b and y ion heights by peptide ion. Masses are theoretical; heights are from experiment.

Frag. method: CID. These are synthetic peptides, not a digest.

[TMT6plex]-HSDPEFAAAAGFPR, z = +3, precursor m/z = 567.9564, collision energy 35
272.172 6 y2
345.190 1 y7++
367.229 1 b1
380.709 1 y8++
398.195 8 b5++
419.240 13 y3
454.261 2 b2
471.730 33 b6++
476.262 68 y4
507.248 85 b7++
518.764 2 y10++
542.767 100 b8++
547.299 41 y5
578.285 80 b9++
613.804 72 b10++
618.336 32 y6
642.315 31 b11++
689.373 21 y7
715.849 14 b12++
760.410 9 y8
764.375 2 b13++
795.383 5 b5
907.478 4 y9
942.452 2 b6
1013.489 1 b7

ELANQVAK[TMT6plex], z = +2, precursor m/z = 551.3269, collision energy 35
243.134 6 b2
314.171 4 b3
337.724 3 y4++
376.276 44 y1
394.745 7 y5++
428.214 9 b4
430.264 4 y6++
447.313 100 y2
486.806 5 y7++
546.381 33 y3
655.341 23 b6
674.440 7 y4
726.378 6 b7
788.483 7 y5
859.520 7 y6

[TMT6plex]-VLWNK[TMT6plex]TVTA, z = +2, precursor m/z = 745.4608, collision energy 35
329.239 14 b1
442.323 15 b2
550.355 15 b5++
600.879 58 b6++
628.402 19 b3
650.413 100 b7++
700.937 57 b8++
862.520 13 y6
1048.599 20 y7
1161.683 24 y8

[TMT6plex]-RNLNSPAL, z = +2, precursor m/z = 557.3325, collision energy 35
203.139 2 y2
300.192 16 y3
364.224 10 b4++
386.271 3 b1
387.224 7 y4
407.740 20 b5++
456.267 19 b6++
491.785 77 b7++
501.267 100 y5
613.398 3 b3
614.351 3 y6
727.441 8 b4
728.394 4 y7
814.473 14 b5
982.563 2 b7

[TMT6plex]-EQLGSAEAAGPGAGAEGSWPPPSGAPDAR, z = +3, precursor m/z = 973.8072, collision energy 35
359.213 4 b1
361.183 1 y3
385.693 3 y8++
434.220 6 y9++
458.236 27 y4
482.746 66 y10++
487.271 5 b2
529.273 5 y5
575.786 9 y11++
586.294 12 y6
600.355 8 b3
619.302 5 y12++
647.812 6 y13++
657.377 7 b4
673.326 6 y7
712.334 9 y14++
744.409 9 b5
747.852 4 y15++
770.379 18 y8
776.363 6 y16++
811.882 5 y17++
815.446 13 b6
840.392 7 y18++
867.432 27 y9
888.919 23 y19++
917.429 38 y20++
944.489 31 b7
952.948 36 y21++
988.466 4 y22++
1015.526 31 b8
1086.563 100 b9
1088.506 13 y24++
1132.022 4 y25++
1143.584 48 b10
1150.564 10 y11
1160.533 2 y26++
1217.075 4 y27++
1237.596 4 y12
1240.637 2 b11
1281.104 17 y28++
1294.617 8 y13
1297.659 7 b12
1368.696 15 b13
1423.660 2 y14
1425.717 4 b14
1494.697 2 y15
1496.754 6 b15
1551.719 2 y16
1625.797 6 b16
1682.818 2 b17
1769.850 3 b18
1776.830 2 y19
1955.930 28 b19

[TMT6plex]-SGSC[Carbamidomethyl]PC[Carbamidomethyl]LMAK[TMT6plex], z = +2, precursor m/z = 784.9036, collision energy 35
317.202 7 b1
374.224 8 b2
376.276 30 y1
447.313 30 y2
461.256 13 b3
474.764 1 y6++
554.779 2 y7++
578.353 29 y3
621.286 48 b4
691.437 16 y4
718.339 4 b5
851.468 8 y5
878.370 13 b6
948.521 100 y6
991.454 24 b7
1108.552 16 y7
1122.494 25 b8
1193.531 25 b9
1195.583 7 y8
1252.605 16 y9

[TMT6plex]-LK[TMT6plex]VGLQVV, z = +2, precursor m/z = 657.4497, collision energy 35
343.254 2 b1
345.213 4 y3
428.805 11 b4++
485.347 20 b5++
549.376 100 b6++
598.910 70 b7++
614.387 1 y6
700.512 5 b2
799.581 2 b3
856.602 2 b4
969.686 6 b5
971.645 4 y7
1097.745 3 b6

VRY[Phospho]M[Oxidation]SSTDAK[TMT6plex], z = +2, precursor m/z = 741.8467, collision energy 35
256.177 1 b2
376.276 12 y1
447.313 100 y2
499.206 2 b3
518.694 5 b8++
562.340 9 y3
614.262 3 y8++
646.242 5 b4
663.387 12 y4
692.312 33 y9++
733.274 45 b5
750.419 6 y5
820.306 2 b6
837.452 3 y6
921.354 2 b7
984.487 3 y7
1036.380 65 b8
1107.418 6 b9
1227.517 3 y8

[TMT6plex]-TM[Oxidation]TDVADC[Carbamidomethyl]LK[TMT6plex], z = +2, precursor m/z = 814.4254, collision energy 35
376.276 22 y1
649.390 100 y3
694.328 33 b4
764.417 11 y4
835.455 22 y5
934.523 56 y6
979.460 44 b7

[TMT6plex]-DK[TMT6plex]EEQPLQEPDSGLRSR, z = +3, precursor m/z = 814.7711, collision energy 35
262.151 2 y2
338.198 53 y6++
345.197 12 b1
351.731 1 b2++
395.712 2 y7++
416.252 5 b3++
418.252 2 y3
444.238 32 y8++
480.774 17 b4++
508.760 1 y9++
531.336 6 y4
544.803 39 b5++
572.789 4 y10++
588.358 3 y5
593.329 12 b6++
629.331 2 y11++
649.871 23 b7++
675.390 65 y6
677.857 23 y12++
702.455 8 b2
713.901 45 b8++
741.887 19 y13++
778.422 100 b9++
790.417 8 y7
806.408 15 y14++
826.948 2 b10++
831.498 18 b3
870.929 16 y15++
884.462 96 b11++
887.469 24 y8
927.978 4 b12++
956.489 7 b13++
960.540 33 b4
1013.031 2 b14++
1016.512 3 y9
1049.558 28 y16++
1088.599 29 b5
1091.081 8 b15++
1134.597 21 b16++
1144.571 29 y10
1185.652 1 b6
1257.655 1 y11
1298.736 6 b7
1354.707 3 y12
1426.794 4 b8
1482.766 1 y13
1555.837 16 b9
1611.808 2 y14
1767.917 16 b11